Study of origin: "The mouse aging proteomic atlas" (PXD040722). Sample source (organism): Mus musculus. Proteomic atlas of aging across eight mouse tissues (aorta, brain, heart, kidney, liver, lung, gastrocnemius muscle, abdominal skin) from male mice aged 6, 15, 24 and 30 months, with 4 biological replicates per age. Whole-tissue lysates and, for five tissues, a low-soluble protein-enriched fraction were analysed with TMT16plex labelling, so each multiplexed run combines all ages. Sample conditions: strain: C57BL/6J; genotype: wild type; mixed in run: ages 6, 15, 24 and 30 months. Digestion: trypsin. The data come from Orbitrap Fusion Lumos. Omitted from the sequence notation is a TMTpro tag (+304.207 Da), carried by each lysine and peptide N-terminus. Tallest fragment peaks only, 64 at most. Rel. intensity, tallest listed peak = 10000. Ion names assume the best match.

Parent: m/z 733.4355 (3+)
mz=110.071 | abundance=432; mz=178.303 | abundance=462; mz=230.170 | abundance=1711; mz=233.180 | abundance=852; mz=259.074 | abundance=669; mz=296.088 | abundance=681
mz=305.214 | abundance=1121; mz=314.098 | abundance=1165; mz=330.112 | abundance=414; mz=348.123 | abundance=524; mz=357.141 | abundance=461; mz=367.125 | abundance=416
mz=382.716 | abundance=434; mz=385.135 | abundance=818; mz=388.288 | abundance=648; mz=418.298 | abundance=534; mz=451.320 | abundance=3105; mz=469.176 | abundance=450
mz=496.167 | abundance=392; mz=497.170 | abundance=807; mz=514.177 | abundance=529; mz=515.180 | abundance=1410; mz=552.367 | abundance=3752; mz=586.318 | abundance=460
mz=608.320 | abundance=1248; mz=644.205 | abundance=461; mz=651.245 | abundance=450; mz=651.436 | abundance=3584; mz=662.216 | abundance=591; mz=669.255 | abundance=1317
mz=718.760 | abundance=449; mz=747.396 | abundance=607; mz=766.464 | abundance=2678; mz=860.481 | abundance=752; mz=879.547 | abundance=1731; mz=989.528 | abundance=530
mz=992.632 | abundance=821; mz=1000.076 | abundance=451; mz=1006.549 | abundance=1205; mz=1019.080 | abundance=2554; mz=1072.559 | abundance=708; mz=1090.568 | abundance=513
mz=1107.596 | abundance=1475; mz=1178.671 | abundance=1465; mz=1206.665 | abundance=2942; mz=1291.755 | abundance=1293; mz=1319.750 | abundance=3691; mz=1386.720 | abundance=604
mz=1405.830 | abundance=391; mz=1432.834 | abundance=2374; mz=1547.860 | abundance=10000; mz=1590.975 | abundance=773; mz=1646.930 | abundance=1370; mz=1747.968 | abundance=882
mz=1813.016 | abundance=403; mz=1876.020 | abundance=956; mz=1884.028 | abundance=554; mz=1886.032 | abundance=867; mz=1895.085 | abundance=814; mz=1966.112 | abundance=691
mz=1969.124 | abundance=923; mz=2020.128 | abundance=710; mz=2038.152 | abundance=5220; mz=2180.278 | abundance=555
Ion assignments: 451.32 [y1+]; 552.37 [y2+]; 651.44 [y3+]; 766.46 [y4+]; 879.55 [y5+]; 992.63 [y6+]; 1590.98 [y11+]; 608.32 [b3+]; 382.72 [b4++]; 1006.55 [b6+]; 1107.60 [b7+]; 1206.67 [b8+]; 1319.75 [b9+]; 1432.83 [b10+]; 1547.86 [b11+]; 1646.93 [b12+]; 1747.97 [b13+]; 747.40 [b4-NH3+]; 860.48 [b5-NH3+]; 989.53 [b6-NH3+]; 1090.57 [b7-NH3+]; 1178.67 [a8+]; 1291.76 [a9+]; 305.21 [whole tag]
Leading candidate: TSDRLETVILDVTK
Est. probability: 0.99
PTMs: only the fixed ones
Chemical formula: C84[13C]14H170N20[15N]4O31
Theoretical neutral mass: 2197.2815 Da
Precursor mass error: +1.4 ppm
Explained intensity: 59%
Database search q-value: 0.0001